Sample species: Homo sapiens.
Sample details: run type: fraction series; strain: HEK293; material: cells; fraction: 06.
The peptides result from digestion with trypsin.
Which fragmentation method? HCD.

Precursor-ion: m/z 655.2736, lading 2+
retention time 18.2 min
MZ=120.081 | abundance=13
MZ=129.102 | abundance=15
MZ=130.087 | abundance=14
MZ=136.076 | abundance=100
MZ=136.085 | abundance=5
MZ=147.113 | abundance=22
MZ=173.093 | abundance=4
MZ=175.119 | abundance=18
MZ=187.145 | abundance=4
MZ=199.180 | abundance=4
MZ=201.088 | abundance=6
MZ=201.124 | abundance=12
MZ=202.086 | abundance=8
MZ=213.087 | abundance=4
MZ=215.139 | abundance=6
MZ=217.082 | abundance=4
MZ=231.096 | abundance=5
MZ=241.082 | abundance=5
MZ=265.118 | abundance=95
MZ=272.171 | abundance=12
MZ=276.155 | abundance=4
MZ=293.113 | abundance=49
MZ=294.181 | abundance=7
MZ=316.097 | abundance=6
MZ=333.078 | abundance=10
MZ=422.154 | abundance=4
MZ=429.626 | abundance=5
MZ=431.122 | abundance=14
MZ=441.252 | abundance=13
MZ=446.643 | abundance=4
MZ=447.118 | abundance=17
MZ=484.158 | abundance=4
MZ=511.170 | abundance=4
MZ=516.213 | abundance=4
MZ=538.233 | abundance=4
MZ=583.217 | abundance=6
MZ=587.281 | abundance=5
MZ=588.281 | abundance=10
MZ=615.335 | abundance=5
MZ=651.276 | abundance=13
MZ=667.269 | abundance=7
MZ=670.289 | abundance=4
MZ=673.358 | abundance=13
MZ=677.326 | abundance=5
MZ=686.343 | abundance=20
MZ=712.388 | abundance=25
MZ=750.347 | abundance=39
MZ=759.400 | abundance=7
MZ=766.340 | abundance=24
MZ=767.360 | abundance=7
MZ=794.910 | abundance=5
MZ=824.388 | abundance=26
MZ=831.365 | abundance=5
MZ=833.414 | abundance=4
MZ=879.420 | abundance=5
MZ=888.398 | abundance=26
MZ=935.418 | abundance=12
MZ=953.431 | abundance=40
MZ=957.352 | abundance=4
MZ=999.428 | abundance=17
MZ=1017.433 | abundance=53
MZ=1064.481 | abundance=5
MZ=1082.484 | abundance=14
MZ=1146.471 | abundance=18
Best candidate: YEEGNEM[+15.9949]FFK 0.99
PTMs: oxidation on M7; Elemental formula: C59H80N12O20S; Theoretical neutral mass: 1308.5333 Da; Error: -0.5 ppm; Explained intensity: 58%; Cleavages seen: 8 of 9; Taxon: Homo sapiens
Assigned peaks: y1 +K 147.113; y2 +F 294.181; y3 +F 441.252; y4 +M[+15.9949] 588.281; y6 +NE 831.365; y7 +G 888.398; y8 +E 1017.433; y9 +E 1146.471; b2 +YE 293.113; b3 +E 422.154; y1-H2O 129.102; y1-NH3 130.087; y7-CH4SO 824.388; y8-CH4SO 953.431; y8-H2O 999.428; y9-CH4SO 1082.484; a2 265.118; imm. F 120.081; imm. Y 136.076